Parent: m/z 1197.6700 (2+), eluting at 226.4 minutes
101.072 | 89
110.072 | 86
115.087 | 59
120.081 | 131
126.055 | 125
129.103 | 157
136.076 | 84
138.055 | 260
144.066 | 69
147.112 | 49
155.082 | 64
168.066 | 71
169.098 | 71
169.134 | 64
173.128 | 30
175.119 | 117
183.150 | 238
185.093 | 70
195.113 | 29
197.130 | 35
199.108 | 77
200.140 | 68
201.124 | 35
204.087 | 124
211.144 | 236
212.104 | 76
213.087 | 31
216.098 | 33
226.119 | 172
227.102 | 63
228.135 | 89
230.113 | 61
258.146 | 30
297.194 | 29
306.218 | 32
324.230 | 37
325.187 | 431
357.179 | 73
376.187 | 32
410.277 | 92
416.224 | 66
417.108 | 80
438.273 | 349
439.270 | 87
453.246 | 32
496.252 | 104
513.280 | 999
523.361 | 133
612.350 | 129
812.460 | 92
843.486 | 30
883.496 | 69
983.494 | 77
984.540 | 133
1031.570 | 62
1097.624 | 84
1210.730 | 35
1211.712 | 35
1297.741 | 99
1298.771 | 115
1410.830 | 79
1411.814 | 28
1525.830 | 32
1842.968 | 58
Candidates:
- IPINISETDLSLLTATVVPPSGR selected as M+1	90%
Modifications: none | Formula: C106H181N27O35 | Intensity explained: 60% | Cleavages seen: 16 of 22 | Species: Homo sapiens
Fragment assignments: 169.13 VP-28 internal | 173.13 IS-28 internal | 175.12 y1 | 183.15 a2 | 185.09 PS internal | 195.11 PP internal | 197.13 VP internal | 200.14 IN-28 internal | 201.12 IS internal | 211.14 b2 | 228.14 IN internal | 306.22 b3-18 | 324.23 b3 | 325.19 PIN internal | 410.28 a4 | 416.22 y4 | 438.27 b4 | 496.25 y5-17 | 513.28 y5 | 612.35 y6 | 812.46 y8 | 883.50 y9 | 983.49 b9 | 984.54 y10 | 1097.62 y11 | 1210.73 y12 | 1297.74 y13 | 1410.83 y14 | 1525.83 y15 | 1842.97 y18

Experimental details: The sample material stems from Homo sapiens. Sample details: material: peripheral blood mononuclear cells; treatment: inflammatory stimulation plus dexamethasone; extract: nuclear proteins; method: Q Exactive LC-MS/MS. How were the ions fragmented? By HCD.